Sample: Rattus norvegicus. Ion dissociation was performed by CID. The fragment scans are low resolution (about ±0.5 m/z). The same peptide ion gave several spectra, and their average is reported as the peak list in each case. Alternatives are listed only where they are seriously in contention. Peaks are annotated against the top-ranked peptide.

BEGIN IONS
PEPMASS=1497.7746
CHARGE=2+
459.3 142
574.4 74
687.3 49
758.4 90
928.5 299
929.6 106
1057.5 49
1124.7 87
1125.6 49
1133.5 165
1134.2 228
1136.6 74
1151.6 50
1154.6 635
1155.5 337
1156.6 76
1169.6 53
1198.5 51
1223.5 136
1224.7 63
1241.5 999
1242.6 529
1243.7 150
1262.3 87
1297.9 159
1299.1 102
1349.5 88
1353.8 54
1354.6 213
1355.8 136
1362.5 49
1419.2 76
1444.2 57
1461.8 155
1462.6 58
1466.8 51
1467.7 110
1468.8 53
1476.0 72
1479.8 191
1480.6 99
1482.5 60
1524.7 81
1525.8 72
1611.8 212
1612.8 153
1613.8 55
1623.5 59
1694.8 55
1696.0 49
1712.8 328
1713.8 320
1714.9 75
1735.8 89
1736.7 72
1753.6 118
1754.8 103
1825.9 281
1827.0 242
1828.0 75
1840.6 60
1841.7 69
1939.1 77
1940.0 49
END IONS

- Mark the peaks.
  459.3 (y3); 687.3 (y5); 758.4 (y6); 928.5 (y8); 1057.5 (y9); 1154.6 (y10); 1241.5 (y11); 1354.6 (y12); 1467.7 (y13); 1524.7 (y14); 1611.8 (y15); 1712.8 (y16); 1825.9 (y17); 1939.1 (y18); 1133.5 (y21++); 1198.5 (y22++); 1262.3 (y24++); 1297.9 (y25++); 1419.2 (y27++); 1169.6 (b12); 1136.6 (y10-H2O); 1223.5 (y11-H2O); 1694.8 (y16-H2O); 1124.7 (y21-H2O++); 1151.6 (b12-H2O); 1735.8 (b18-H2O); 929.6 (y8 isotope); 1155.5 (y10 isotope); 1224.7 (y11-H2O isotope); 1242.6 (y11 isotope); 1468.8 (y13 isotope); 1525.8 (y14 isotope); 1612.8 (y15 isotope); 1696.0 (y16-H2O isotope); 1713.8 (y16 isotope); 1736.7 (b18-H2O isotope); 1827.0 (y17 isotope); 1940.0 (y18 isotope)

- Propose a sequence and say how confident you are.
  ASLEAGAEPETIITSGLISPEGLAIDHFR
Conf.: 99%
Other contenders: none in contention